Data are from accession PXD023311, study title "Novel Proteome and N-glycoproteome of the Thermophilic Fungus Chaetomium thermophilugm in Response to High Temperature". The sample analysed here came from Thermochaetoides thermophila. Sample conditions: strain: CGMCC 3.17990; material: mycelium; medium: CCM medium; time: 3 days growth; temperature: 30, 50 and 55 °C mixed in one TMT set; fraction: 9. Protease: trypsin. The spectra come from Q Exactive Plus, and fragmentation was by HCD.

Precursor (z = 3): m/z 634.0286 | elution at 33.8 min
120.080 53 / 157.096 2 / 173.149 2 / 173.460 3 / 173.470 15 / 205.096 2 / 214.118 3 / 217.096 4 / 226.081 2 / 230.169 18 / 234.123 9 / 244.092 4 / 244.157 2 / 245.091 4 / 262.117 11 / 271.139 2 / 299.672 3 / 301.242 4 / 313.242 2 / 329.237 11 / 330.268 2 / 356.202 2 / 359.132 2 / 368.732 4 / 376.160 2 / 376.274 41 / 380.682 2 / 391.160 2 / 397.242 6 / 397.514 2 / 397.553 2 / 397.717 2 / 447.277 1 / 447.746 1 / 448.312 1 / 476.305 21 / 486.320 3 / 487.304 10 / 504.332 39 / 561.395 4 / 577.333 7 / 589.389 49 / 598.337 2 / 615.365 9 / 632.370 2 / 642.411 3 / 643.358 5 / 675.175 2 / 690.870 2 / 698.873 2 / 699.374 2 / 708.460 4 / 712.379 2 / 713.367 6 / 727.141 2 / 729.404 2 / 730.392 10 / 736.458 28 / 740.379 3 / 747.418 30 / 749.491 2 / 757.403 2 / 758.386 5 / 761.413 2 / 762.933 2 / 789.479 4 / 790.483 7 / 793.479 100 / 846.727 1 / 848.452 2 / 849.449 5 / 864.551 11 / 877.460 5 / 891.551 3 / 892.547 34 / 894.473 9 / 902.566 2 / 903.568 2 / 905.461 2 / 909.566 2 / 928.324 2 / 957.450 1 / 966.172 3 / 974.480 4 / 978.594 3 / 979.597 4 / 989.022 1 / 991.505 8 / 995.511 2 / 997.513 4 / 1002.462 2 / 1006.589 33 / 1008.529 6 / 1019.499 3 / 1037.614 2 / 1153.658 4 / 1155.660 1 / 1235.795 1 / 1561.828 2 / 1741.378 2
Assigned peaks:
imm(F) 120.080
int. GV 157.096
int. FG 205.096
int. VN 214.118
int. NE-18 226.081
cleaved tag 230.169
int. NF-28 234.123
int. NE 244.092
y2-17(2+) 244.157
int. NF 262.117
int. GVN 271.139
a1 301.242
b1 329.237
int. NFN 376.160
y1 376.274
int. FNE 391.160
y5(2+) 447.746
a2 448.312
b2 476.305
y2-18 486.320
y2-17 487.304
y2 504.332
a3 561.395
b3 589.389
y3-18 615.365
a4 708.460
y4-18 729.404
y4-17 730.392
b4 736.458
y4 747.418
b5 793.479
a6 864.551
y5-17 877.460
b6 892.547
a7 978.594
y6-17 991.505
b7 1006.589
y6 1008.529
b8 1153.658
Best match: [TMT6plex]-VFLFGVNFNEQK[TMT6plex] (prob. 99%)
Mods: a TMT 6/10/11-plex tag on the N-terminus and a TMT 6/10/11-plex tag on K12
Formula: C85[13C]8H140N18[15N]2O22
Precursor mass error: -1.1 ppm
Backbone bonds with an ion: 10 of 11
From protein: Ribosomal protein s13-like protein (CTHT_0029240, G0S836)
Location: 2-13
Measured neutral mass: 1899.064 Da
Order not shown by the fragments: N9-E10